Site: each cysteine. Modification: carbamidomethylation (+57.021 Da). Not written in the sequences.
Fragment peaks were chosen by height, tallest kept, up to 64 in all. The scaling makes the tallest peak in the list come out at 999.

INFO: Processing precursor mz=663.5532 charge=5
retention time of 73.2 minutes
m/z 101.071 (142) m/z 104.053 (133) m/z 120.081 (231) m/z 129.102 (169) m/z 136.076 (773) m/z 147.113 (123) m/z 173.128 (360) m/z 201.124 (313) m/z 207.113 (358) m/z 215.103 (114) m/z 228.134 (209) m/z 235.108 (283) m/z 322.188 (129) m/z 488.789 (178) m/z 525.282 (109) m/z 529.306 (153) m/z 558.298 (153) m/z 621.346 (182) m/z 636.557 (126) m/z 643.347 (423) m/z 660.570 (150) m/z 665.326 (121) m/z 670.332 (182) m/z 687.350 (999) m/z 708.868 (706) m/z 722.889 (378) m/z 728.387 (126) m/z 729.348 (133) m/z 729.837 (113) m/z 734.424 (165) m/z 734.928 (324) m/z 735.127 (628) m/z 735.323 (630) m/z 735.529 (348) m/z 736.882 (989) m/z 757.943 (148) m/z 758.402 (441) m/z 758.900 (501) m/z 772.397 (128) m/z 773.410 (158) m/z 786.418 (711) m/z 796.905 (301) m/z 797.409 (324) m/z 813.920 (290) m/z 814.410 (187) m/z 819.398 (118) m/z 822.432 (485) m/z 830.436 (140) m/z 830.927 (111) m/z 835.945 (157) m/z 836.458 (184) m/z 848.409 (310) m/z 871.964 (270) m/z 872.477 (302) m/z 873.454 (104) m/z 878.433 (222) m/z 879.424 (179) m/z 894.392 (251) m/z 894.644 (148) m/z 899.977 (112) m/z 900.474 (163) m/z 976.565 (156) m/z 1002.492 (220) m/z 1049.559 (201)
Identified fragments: 147.113 [y(1)] | 529.306 [y(4)] | 1002.492 [y(9)] | 558.298 [y(10)++] | 643.347 [y(12)++] | 708.868 [y(13)++] | 758.402 [y(14)++] | 822.432 [y(15)++] | 871.964 [y(16)++] | 621.346 [b(5)] | 900.474 [b(8)] | 687.350 [b(13)++] | 736.882 [b(14)++] | 786.418 [b(15)++] | 835.945 [b(16)++] | 899.977 [b(17)++] | 129.102 [y(1)-H2O] | 813.920 [y(15)-NH3++] | 101.071 [immonium Q] | 104.053 [immonium M] | 758.900 [y(14)++ M+1]
Candidates, best first: {"IRHVDAHATLSDGVVVQVMGLLSNSGQPERK": "probable, 90%"}
Error: -2.0 ppm; Source protein: Ras GTPase-activating protein-binding protein 2 (G3BP2, Q9UN86); Residues: 77-107; Observed mass: 3312.730 Da; Order taken from the database: I1-D5, A6-A8, T9-G13, G20-L21, S23-Q27, P28-R30

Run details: The sample was prepared from Homo sapiens. This is a methods study that refines preparation of the anti-K-GG (di-glycine remnant) antibody for routine enrichment and quantification of ubiquitination sites. Triple-SILAC Jurkat cells were left untreated or treated with the proteasome inhibitor MG132 or the deubiquitinase inhibitor PR-619, K-GG enriched and fractionated by basic reversed-phase chromatography. Separate runs titrate the protein input amount and the amount of crosslinked antibody. Sample details: extract: K-GG peptide immunoprecipitation; treatment: none. The peptides come from proteins digested with trypsin. Fragmentation method: HCD.